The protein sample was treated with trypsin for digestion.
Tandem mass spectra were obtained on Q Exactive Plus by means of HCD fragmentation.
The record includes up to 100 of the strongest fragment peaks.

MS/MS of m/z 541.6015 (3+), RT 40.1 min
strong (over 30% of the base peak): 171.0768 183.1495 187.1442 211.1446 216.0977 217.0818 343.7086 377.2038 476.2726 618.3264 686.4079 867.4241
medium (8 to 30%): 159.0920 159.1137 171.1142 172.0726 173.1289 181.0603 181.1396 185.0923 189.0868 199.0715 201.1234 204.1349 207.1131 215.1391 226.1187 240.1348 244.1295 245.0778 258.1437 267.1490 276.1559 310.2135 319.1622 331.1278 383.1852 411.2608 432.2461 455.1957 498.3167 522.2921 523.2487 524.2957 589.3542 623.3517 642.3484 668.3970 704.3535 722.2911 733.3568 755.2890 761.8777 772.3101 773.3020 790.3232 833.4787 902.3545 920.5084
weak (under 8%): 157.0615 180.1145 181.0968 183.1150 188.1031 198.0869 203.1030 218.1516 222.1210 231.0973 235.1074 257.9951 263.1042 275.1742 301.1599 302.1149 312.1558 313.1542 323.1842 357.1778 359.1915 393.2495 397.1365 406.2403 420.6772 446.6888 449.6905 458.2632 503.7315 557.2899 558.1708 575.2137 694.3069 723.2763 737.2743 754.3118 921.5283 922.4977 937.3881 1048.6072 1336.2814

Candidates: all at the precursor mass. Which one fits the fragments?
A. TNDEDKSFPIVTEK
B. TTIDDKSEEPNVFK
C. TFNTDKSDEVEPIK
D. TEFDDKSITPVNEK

Candidate A, TNDEDKSFPIVTEK.

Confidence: high
Peak identities: y6 at 686.41, y4 at 476.27, y6++ at 343.71, y3 at 377.20, b2 at 216.10, y2-H2O at 258.14, y5 at 589.35, y7 at 833.48, y2 at 276.16, b7-NH3 at 773.30, y12++ at 704.35, b2-NH3 at 199.07, b7 at 790.32, y8 at 920.51, internal-PIV at 310.21, b3 at 331.13, y6-H2O at 668.40, b7-H2O at 772.31, internal-PIVT at 411.26, b8 at 937.39, b2-H2O at 198.09, a2 at 188.10, y9 at 1048.61, b5-NH3 at 558.17, y3-H2O at 359.19, y4-H2O at 458.26